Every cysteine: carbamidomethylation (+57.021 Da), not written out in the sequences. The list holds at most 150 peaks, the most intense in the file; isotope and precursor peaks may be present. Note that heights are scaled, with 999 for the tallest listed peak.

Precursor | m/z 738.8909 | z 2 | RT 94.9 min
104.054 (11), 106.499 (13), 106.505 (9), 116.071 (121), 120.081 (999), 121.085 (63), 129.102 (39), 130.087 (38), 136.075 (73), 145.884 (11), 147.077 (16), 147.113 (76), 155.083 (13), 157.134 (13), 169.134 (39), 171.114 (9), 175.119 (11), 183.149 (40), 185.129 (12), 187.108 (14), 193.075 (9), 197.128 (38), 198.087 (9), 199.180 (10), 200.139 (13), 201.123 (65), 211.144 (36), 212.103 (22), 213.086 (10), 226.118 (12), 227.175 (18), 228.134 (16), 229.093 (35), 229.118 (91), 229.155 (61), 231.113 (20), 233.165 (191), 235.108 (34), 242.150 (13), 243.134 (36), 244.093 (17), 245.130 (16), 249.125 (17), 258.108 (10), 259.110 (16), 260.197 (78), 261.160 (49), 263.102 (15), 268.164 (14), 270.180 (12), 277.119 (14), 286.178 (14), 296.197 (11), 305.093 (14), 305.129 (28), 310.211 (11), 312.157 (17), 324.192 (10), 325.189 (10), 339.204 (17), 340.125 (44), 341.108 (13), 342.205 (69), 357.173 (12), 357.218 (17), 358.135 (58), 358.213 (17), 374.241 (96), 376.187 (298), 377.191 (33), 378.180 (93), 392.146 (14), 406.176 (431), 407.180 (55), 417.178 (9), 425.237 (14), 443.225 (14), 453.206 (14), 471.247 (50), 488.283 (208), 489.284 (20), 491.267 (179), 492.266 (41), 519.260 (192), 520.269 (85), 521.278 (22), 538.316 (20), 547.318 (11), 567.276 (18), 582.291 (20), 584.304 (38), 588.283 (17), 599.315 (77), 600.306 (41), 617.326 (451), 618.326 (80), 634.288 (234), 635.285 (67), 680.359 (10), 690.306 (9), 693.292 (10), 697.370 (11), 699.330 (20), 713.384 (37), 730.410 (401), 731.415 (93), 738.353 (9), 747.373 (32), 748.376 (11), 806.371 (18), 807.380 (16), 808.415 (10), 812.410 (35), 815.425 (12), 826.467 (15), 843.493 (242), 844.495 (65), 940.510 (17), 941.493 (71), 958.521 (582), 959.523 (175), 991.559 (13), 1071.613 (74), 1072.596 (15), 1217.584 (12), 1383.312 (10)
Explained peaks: 120.081 -> F immonium, 121.085 -> F immonium isotope, 129.102 -> y1-H2O+, 130.087 -> y1-NH3+, 147.113 -> y1+, 199.180 -> internal-LI-CO, 200.139 -> internal-NL-CO, 201.123 -> internal-ID-CO, 227.175 -> internal-LI, 228.134 -> internal-NL, 229.093 -> internal-NN, 229.118 -> internal-ID, 231.113 -> a2+, 233.165 -> internal-FI-CO, 243.134 -> internal-IE, 244.093 -> internal-EN, 259.110 -> b2+, 260.197 -> y2+, 261.160 -> internal-FI, 340.125 -> internal-ENN-H2O, 342.205 -> internal-IDL, 358.135 -> internal-ENN, 374.241 -> y3+, 376.187 -> internal-FID, 377.191 -> internal-FID isotope, 378.180 -> a3+, 406.176 -> b3+, 407.180 -> b3+ isotope, 471.247 -> internal-DLIE, 488.283 -> y4+, 489.284 -> y4+ isotope, 491.267 -> a4+, 492.266 -> a4+ isotope, 519.260 -> b4+, 599.315 -> y5-H2O+, 617.326 -> y5+, 618.326 -> y5+ isotope, 634.288 -> b5+, 713.384 -> y6-NH3+, 730.410 -> y6+, 731.415 -> y6+ isotope, 747.373 -> b6+, 748.376 -> b6+ isotope, 826.467 -> y7-NH3+, 843.493 -> y7+, 844.495 -> y7+ isotope, 940.510 -> y8-H2O+, 941.493 -> y8-NH3+, 958.521 -> y8+, 959.523 -> y8+ isotope, 1071.613 -> y9+, 1217.584 -> b10+
Assignment: (pyro)-QFFIDLIENNLK (99%)
Modifications: cyclisation to pyroglutamate on the N-terminus | Elemental formula: C70H105N15O20 | Precursor error: +0.8 ppm | Backbone bonds with an ion: 10 of 11 | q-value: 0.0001 | Protein: Cytochrome P450 (PSYICH_LOCUS13321, A0A9P0DC31) | Position in protein: 247-258 | Precursor neutral mass: 1475.767 Da | Order taken from the database: Q1-F2

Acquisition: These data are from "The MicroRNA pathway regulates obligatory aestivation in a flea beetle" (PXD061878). Sample: Psylliodes chrysocephalus. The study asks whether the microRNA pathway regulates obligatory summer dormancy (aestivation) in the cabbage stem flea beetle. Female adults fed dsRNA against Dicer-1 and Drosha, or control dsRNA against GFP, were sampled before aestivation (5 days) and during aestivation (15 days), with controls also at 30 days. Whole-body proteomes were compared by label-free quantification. Proteins were cut into peptides with trypsin. Note that the data were acquired on Q Exactive with HCD fragmentation.